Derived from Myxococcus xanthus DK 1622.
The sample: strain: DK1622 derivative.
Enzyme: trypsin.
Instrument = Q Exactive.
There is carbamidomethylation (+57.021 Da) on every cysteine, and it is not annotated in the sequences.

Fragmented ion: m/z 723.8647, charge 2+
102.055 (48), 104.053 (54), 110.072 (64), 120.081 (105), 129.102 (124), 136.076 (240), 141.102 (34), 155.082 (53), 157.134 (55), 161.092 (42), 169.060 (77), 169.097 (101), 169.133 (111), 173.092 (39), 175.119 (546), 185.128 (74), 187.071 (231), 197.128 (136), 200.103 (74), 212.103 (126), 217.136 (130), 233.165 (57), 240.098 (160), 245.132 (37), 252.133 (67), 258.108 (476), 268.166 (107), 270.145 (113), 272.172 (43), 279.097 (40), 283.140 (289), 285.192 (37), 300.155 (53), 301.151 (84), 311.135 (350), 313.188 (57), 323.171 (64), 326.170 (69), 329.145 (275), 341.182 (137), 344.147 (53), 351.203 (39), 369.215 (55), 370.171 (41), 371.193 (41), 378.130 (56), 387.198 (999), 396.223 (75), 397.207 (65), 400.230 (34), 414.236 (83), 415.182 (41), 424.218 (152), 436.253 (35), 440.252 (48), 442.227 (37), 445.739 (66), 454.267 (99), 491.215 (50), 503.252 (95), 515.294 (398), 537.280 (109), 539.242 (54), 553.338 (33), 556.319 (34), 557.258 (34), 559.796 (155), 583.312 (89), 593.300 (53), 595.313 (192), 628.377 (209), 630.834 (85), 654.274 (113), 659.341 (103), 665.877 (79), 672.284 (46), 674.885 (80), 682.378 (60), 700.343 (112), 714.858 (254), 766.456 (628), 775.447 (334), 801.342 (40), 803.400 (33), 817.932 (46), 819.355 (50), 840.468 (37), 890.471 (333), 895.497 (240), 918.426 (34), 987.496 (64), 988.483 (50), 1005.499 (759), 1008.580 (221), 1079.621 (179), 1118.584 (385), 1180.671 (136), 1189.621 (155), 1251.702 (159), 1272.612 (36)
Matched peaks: y1 = 175.119 | y3 = 387.198 | y4 = 515.294 | y5 = 628.377 | y6 = 775.447 | y7 = 890.471 | y7++ = 445.739 | y8 = 1005.499 | y8++ = 503.252 | y9 = 1118.584 | y9++ = 559.796 | y10 = 1189.621 | y10++ = 595.313 | y11++ = 630.834 | y12++ = 659.341 | b2 = 187.071 | b3 = 258.108 | b4 = 329.145 | b5 = 442.227 | b6 = 557.258 | b7 = 672.284 | b8 = 819.355 | b12 = 1272.612 | y3-NH3 = 370.171 | y8-H2O = 987.496 | b2-H2O = 169.060 | b3-H2O = 240.098 | b4-H2O = 311.135 | b5-H2O = 424.218 | b6-H2O = 539.242 | b7-H2O = 654.274 | b8-H2O = 801.342 | a1 = 102.055 | a4 = 301.151 | a5 = 414.236 | parent-H2O++ = 714.858 | internal AL-CO = 157.134 | internal AL = 185.128 | internal GAA = 200.103 | internal ALD = 300.155 | internal GAAL = 313.188 | internal KPD = 341.182 | internal LDD = 344.147 | internal AALD = 371.193 | internal DDF = 378.130 | internal ALDD = 415.182 | internal LKPD = 454.267 | internal LDDF = 491.215 | immonium F = 120.081
Interpretation: EGAALDDFLKPDR
Match probability: 0.99
Modifications: none
Chemical formula: C63H99N17O22
Share of listed intensity explained: 63%
Bond coverage: 11 of 12
Source protein: UDP-glucose 6-dehydrogenase (MXAN_1048, Q1DDG4)
Species: Myxococcus xanthus
Neutral mass: 1445.715 Da
Looks chimeric with: VPATALEPLGVQPR, charge 2, m/z 724.42; its peaks: b2 = 197.128 | b3 = 268.166 | y2 = 272.172 | b4 = 369.215 | y3 = 400.230 | b5 = 440.252 | b6 = 553.338 | y5 = 556.319 | b7 = 682.378 | y7 = 766.456 | y8 = 895.497 | y9 = 1008.580 | y10 = 1079.621 | y11 = 1180.671 | y12 = 1251.702